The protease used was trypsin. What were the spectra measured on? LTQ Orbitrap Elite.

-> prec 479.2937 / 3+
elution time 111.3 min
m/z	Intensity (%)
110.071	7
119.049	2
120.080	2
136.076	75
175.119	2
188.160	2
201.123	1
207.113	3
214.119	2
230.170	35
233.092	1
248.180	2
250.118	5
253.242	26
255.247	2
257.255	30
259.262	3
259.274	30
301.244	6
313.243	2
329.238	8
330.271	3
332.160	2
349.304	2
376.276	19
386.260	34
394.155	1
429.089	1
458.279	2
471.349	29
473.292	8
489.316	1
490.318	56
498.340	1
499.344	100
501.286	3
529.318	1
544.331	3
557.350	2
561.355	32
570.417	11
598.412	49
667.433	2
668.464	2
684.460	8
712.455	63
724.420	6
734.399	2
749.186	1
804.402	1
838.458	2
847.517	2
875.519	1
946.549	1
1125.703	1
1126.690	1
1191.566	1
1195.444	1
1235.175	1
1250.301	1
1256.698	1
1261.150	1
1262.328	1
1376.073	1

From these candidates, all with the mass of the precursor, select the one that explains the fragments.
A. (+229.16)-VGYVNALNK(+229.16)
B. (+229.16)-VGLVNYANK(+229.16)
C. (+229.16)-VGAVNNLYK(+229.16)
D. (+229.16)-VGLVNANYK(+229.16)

Answer: B ((+229.16)-VGLVNYANK(+229.16)). The counts of b and y ions that match are 5 for A, 12 for B, 3 for C and 8 for D.

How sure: almost certain, 99%
Matched peaks: 136.076 = imm Y, 214.119 = int VN, 230.170 = intact tag, 301.244 = a1, 329.238 = b1, 376.276 = y1, 386.260 = b2, 471.349 = a3, 473.292 = precursor-H2O(3+), 490.318 = y2, 499.344 = b3, 544.331 = y3-NH3, 561.355 = y3, 570.417 = a4, 598.412 = b4, 684.460 = a5, 712.455 = b5, 724.420 = y4, 838.458 = y5, 847.517 = a6, 875.519 = b6, 946.549 = b7